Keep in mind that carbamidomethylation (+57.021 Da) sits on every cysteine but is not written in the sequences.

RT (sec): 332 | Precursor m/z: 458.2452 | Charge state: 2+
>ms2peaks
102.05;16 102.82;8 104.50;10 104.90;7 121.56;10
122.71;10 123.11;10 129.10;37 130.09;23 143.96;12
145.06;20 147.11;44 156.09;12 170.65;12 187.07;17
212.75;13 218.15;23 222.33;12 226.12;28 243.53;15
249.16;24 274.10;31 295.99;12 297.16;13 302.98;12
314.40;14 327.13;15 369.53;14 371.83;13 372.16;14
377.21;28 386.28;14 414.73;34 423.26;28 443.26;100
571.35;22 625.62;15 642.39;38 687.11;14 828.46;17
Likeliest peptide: SGEAKPQAK (99%)
Mods: none
Formula: C38H66N12O14
Calculated mass: 914.4821 Da
Mass error: -6.9 ppm
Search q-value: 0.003
Source protein: Histone H1.2 (H1-2, P15864)
Location: 113-121
Taxon: Mus musculus
Neutral mass: 914.476 Da
Cleavage: one end was not made by the enzyme
Stretches of unproven order: P6-Q7
Fragment ions: 102.05 [immonium E], 129.10 [y1-H2O], 130.09 [y1-NH3], 145.06 [b2], 147.11 [y1], 187.07 [internal GE], 218.15 [y2], 226.12 [internal PQ], 274.10 [b3], 297.16 [internal PQA], 327.13 [b4-H2O], 377.21 [y7-H2O²⁺], 414.73 [y8²⁺], 443.26 [y4], 571.35 [y5], 642.39 [y6], 828.46 [y8]

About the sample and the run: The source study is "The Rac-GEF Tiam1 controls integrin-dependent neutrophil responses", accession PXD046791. Sample from Mus musculus. Experimental condition: material: neutrophils; treatment: fMLP; bait GST-Rac1-G15A; extract: GST-Rac1-G15A pull-down, high-pH reversed-phase fractions. Proteolytic enzyme: trypsin. Acquisition: HCD on Orbitrap Fusion Lumos.